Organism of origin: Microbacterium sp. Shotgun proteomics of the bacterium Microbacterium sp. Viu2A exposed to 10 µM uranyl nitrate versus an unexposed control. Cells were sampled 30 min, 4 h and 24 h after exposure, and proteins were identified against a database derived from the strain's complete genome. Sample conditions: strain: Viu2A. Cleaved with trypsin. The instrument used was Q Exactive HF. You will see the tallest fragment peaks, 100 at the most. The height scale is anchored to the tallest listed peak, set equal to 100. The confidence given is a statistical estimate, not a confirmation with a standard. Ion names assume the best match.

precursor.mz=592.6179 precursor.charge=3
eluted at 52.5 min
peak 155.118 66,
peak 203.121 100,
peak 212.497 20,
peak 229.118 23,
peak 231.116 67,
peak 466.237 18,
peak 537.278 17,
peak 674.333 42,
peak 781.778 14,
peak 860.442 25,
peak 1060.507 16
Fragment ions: 466.24 -> y4, 537.28 -> y5, 674.33 -> y6, 860.44 -> y8, 1060.51 -> y10, 231.12 -> b2, 203.12 -> a2, 229.12 -> VE internal
ID: VMVEAADAESVHAYAGR
Confidence: 90%
Mods: none
Formula: C75H118N22O26S
Monoisotopic mass: 1774.8308 Da
Explained intensity: 75%
Bond coverage: 6 of 16
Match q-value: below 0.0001
Precursor neutral mass: 1774.832 Da
Order not shown by the fragments: V1-M2, V3-D7, A8-E9, S10-V11, Y14-R17